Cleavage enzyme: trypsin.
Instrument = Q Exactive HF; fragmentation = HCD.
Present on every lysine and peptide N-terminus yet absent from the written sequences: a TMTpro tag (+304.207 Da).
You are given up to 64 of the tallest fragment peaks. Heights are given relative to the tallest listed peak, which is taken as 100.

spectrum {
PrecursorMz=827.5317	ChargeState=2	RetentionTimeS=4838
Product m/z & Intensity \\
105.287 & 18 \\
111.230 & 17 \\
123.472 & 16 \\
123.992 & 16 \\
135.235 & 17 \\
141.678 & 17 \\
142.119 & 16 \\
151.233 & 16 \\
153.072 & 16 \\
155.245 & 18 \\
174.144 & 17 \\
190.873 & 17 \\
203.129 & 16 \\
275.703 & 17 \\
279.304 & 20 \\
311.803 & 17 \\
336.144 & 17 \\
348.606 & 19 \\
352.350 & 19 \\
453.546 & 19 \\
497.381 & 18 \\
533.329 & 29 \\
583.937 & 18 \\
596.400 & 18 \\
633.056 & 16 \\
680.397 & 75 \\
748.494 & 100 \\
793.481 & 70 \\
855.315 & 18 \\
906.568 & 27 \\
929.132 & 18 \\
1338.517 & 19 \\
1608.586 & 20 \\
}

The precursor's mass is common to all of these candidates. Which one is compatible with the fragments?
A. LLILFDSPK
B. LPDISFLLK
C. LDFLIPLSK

C, peptide LDFLIPLSK. Matches (b and y ions) = 0 for A, 0 for B and 5 for C.

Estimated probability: 0.98
Interpreted peaks:
* 748.494 = y4
* 533.329 = b2
* 680.397 = b3
* 793.481 = b4
* 906.568 = b5